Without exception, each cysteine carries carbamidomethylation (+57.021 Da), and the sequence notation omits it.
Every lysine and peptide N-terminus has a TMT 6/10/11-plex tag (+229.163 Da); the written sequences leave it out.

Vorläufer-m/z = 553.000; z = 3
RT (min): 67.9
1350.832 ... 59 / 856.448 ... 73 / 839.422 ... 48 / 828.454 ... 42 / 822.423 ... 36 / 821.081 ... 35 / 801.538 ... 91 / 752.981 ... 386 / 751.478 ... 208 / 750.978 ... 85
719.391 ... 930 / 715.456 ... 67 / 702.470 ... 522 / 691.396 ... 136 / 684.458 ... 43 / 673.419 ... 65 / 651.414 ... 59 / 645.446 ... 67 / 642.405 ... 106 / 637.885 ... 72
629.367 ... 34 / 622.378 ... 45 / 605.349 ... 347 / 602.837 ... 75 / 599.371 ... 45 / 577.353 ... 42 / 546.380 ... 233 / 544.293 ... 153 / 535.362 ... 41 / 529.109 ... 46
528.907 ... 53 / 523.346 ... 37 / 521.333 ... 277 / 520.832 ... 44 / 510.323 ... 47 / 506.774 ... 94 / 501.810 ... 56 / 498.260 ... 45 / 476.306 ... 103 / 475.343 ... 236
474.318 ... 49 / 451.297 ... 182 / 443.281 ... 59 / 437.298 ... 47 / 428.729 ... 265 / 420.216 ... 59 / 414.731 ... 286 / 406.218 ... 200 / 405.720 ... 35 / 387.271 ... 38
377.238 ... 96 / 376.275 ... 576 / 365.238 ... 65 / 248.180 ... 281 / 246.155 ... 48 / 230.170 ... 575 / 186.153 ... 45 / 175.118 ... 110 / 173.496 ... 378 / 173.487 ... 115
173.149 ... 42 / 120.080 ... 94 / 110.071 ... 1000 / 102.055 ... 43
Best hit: FVENHVGVAVK (99%)
PTMs: only the fixed ones
Molecular formula: C71[13C]8H127N17[15N]2O19
Cleavages seen: 10 of 10
Neutral mass: 1655.978 Da
Annotated peaks:
102.055	Imm-E
110.071	Imm-H
120.080	Imm-F
230.170	intact tag
376.275	y(1)
377.238	b(1)
420.216	b(5)-NH3++
428.729	b(5)++
475.343	y(2)
476.306	b(2)
498.260	b(7)-NH3++
506.774	b(7)++
546.380	y(3)
577.353	a(3)
605.349	b(3)
645.446	y(4)
691.396	a(4)
702.470	y(5)
719.391	b(4)
801.538	y(6)
828.454	a(5)
839.422	b(5)-NH3
856.448	b(5)

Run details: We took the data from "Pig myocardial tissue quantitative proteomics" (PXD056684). The sample comes from Sus scrofa domesticus. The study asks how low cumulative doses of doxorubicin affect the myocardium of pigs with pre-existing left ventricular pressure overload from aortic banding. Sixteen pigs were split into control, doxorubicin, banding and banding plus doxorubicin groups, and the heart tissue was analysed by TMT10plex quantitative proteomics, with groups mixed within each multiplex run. Conditions of this sample: strain: Large White; material: myocardial tissue. The protease used was trypsin. Acquisition: HCD on Orbitrap Fusion.